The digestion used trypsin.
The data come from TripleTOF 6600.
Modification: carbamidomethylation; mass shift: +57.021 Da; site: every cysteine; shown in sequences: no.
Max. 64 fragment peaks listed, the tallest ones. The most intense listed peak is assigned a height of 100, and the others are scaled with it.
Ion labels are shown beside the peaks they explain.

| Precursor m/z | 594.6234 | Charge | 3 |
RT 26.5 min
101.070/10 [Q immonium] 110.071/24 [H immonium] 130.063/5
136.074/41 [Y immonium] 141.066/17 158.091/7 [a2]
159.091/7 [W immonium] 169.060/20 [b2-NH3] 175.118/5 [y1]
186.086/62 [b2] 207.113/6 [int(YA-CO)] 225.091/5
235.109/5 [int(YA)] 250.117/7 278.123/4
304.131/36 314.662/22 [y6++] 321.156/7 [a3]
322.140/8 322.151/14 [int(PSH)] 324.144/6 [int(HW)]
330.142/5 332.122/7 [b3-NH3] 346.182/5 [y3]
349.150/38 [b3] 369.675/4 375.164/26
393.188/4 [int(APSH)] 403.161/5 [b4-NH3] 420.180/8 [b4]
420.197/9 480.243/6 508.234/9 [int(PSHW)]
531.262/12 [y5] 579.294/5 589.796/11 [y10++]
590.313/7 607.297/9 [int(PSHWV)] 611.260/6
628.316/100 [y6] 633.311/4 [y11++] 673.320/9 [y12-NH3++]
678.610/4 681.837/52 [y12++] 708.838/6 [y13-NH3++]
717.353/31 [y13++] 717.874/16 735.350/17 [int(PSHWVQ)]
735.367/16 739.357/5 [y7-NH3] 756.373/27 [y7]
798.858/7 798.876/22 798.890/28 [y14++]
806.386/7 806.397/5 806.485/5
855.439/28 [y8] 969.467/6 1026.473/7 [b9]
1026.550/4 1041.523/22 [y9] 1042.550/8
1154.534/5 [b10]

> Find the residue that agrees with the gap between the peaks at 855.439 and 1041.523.
The observed gap, 186.084, agrees with the residue mass of tryptophan (W), 186.079.

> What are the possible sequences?
1. ANYAPSHWVQPGQGNR (0.99)

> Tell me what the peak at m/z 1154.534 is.
It is b10 at m/z 1154.534: the first 10 residues (ANYAPSHWVQ), charge 1+.

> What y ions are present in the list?
y1, y3, y5, y6, y7, y8, y9, y10, y11, y12, y13 and y14.